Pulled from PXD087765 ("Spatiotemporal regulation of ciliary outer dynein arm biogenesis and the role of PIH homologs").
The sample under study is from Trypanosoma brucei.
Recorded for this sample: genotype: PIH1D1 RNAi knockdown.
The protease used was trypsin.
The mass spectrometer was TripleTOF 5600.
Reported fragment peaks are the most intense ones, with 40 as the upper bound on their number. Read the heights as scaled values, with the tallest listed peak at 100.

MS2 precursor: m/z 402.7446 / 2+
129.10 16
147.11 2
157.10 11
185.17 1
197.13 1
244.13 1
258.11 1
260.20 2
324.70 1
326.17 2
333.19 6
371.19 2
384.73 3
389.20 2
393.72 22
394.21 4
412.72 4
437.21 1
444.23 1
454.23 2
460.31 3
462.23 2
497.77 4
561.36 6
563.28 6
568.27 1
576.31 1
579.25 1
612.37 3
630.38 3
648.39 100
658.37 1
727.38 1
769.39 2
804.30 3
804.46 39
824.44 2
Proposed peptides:
1. GVSTSILK (very high)
Calculated mass: 803.4753 Da; Error: -0.8 ppm; Intensity explained: 56%; Backbone bonds with an ion: 5 of 7; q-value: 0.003; Protein match: Dynein intermediate chain, putative (Tb11.02.2640, Q385R8); Residues: 118-125
Marked peaks: a2 = 129.10; y1 = 147.11; b2 = 157.10; b3 = 244.13; y2 = 260.20; y6++ = 324.70; int STSI = 389.20; y4 = 460.31; y5 = 561.36; y6-H2O = 630.38; y6 = 648.39; b7 = 658.37